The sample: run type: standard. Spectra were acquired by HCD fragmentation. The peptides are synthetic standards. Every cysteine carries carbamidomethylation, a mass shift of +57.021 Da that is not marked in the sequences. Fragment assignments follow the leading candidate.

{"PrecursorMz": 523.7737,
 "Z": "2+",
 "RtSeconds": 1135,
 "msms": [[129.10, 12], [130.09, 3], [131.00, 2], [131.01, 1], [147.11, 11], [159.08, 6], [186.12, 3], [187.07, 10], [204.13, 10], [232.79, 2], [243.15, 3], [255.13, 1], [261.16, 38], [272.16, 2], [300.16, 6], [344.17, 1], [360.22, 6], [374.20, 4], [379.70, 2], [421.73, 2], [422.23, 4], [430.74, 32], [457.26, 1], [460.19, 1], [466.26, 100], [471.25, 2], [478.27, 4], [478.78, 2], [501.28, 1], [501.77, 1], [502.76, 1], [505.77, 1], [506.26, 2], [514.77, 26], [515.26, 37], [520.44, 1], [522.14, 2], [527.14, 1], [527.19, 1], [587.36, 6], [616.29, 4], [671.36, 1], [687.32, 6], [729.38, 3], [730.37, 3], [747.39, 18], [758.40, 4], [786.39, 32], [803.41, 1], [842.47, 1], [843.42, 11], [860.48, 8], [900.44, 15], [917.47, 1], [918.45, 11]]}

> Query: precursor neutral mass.
1045.533 Da; that is (m/z − 1.00728) times 2.

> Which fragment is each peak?
147.11 y1
204.13 y2
261.16 y3
360.22 y4
587.36 y6
747.39 y7
374.20 y7²⁺
860.48 y8
430.74 y8²⁺
466.26 y9²⁺
187.07 b2
300.16 b3
460.19 b4
616.29 b5
687.32 b6
344.17 b6²⁺
786.39 b7
843.42 b8
900.44 b9
129.10 y1-H2O
130.09 y1-NH3
186.12 y2-H2O
243.15 y3-H2O
730.37 y7-NH3
422.23 y8-NH3²⁺
159.08 a2
272.16 a3
758.40 a7
514.77 precursor-H2O²⁺
515.26 precursor-NH3²⁺

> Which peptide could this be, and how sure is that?
1. DALCRAVGGK, almost certain